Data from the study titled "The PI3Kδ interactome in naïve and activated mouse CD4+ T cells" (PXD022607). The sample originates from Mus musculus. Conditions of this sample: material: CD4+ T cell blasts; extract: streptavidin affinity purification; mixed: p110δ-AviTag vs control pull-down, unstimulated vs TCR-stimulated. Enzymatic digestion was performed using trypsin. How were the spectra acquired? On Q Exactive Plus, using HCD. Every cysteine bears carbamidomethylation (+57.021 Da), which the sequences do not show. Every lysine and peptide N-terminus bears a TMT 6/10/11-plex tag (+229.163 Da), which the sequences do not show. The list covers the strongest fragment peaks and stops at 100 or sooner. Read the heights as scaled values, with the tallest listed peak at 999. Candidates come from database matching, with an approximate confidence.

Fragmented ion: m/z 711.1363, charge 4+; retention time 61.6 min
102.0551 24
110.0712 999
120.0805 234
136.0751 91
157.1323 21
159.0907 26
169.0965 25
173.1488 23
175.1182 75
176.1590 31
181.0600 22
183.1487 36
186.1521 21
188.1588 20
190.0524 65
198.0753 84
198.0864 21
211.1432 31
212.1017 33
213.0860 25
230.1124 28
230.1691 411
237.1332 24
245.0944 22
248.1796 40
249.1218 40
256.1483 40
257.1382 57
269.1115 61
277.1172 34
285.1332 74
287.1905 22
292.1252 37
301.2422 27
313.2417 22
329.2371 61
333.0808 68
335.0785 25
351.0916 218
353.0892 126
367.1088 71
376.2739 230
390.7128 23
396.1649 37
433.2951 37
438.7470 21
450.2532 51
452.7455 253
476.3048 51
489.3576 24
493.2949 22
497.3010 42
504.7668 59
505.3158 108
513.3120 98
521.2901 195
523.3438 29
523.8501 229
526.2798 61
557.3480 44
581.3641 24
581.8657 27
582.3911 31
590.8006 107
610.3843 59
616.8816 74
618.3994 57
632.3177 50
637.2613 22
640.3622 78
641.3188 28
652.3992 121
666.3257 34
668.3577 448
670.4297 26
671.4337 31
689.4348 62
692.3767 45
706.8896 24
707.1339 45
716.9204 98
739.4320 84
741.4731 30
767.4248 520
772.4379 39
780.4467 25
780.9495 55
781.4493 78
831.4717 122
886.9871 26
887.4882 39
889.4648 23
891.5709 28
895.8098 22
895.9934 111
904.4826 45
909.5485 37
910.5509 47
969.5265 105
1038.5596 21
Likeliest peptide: GYAFVHFETQEAADKAIEK [99%]
PTMs: only the fixed ones
Theoretical neutral mass: 2840.5317 Da
Protein: Polyadenylate-binding protein (Pabpc4, Q6PHQ9)
Location: 139-157
Organism: Mus musculus
Precursor neutral mass: 2840.516 Da
Order not fixed by the main ion series: none
Annotated peaks:
- 102.0551: imm. E
- 110.0712: imm. H
- 120.0805: imm. F
- 136.0751: imm. Y
- 212.1017: int. TQ-H2O
- 230.1124: int. TQ
- 230.1691: cleaved tag
- 237.1332: int. VH
- 249.1218: int. FE-CO
- 257.1382: int. HF-CO
- 277.1172: int. FE
- 285.1332: int. HF
- 287.1905: b(1)
- 376.2739: y(1)
- 450.2532: b(2)
- 452.7455: b(6)^2
- 493.2949: a(3)
- 505.3158: y(2)
- 521.2901: b(3)
- 523.8501: y(5)^2
- 526.2798: b(7)^2
- 581.3641: y(6)^2
- 581.8657: y(6)^2 isotope
- 590.8006: b(8)^2
- 616.8816: y(7)^2
- 618.3994: y(3)
- 632.3177: b(9)-H2O^2
- 640.3622: a(4)
- 641.3188: b(9)^2
- 652.3992: y(8)^2
- 668.3577: b(4)
- 689.4348: y(4)
- 692.3767: y(14)^3
- 716.9204: y(9)^2
- 739.4320: a(5)
- 767.4248: b(5)
- 772.4379: y(10)-NH3^2
- 780.9495: y(10)^2
- 781.4493: y(10)^2 isotope
- 831.4717: y(11)^2
- 886.9871: y(12)-H2O^2
- 887.4882: y(12)-NH3^2
- 895.9934: y(12)^2
- 904.4826: b(6)
- 969.5265: y(13)^2